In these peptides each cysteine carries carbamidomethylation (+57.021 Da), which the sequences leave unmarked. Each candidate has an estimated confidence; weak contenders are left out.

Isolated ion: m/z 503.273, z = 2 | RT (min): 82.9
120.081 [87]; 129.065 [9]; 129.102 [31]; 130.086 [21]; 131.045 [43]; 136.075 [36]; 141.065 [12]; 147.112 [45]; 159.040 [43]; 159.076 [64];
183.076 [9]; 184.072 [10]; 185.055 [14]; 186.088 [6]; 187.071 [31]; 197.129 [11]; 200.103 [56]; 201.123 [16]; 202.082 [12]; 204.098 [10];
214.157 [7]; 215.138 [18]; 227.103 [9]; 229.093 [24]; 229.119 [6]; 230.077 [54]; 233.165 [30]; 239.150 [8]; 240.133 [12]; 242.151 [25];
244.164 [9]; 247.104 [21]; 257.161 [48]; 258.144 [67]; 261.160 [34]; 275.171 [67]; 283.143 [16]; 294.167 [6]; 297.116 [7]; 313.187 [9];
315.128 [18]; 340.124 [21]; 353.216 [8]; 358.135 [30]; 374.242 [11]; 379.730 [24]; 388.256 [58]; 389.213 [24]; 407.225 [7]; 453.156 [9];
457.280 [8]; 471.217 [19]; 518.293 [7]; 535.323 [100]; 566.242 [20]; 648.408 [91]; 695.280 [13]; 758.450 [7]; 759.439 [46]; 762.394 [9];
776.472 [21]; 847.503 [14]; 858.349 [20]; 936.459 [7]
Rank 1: [Carbamyl]-DAQIFIQK
Confidence: 45%
Other contenders: [Carbamyl]-DAQLFIQK (confidence 45%)
Assigned peaks, taking the likeliest candidate:
* 147.112 = y1
* 275.171 = y2
* 388.256 = y3
* 535.323 = y4
* 648.408 = y5
* 776.472 = y6
* 847.503 = y7
* 159.040 = b1
* 230.077 = b2
* 358.135 = b3
* 471.217 = b4
* 129.102 = y1-18
* 130.086 = y1-17
* 257.161 = y2-18
* 258.144 = y2-17
* 518.293 = y4-17
* 759.439 = y6-17
* 340.124 = b3-18
* 131.045 = a1
* 202.082 = a2
* 200.103 = int. AQ
* 214.157 = int. QI-28
* 233.165 = int. IF-28
* 242.151 = int. QI
* 261.160 = int. IF
* 313.187 = int. AQI
* 374.242 = int. IFI
* 120.081 = imm(F)

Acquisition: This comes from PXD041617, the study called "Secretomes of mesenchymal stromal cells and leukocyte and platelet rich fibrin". organism=Homo sapiens. Experimental condition: material: L-PRF conditioned medium; extract: conditioned medium, 3 kDa ultrafiltration. Digest: trypsin. Note that the data were acquired on LTQ Orbitrap Elite with HCD fragmentation.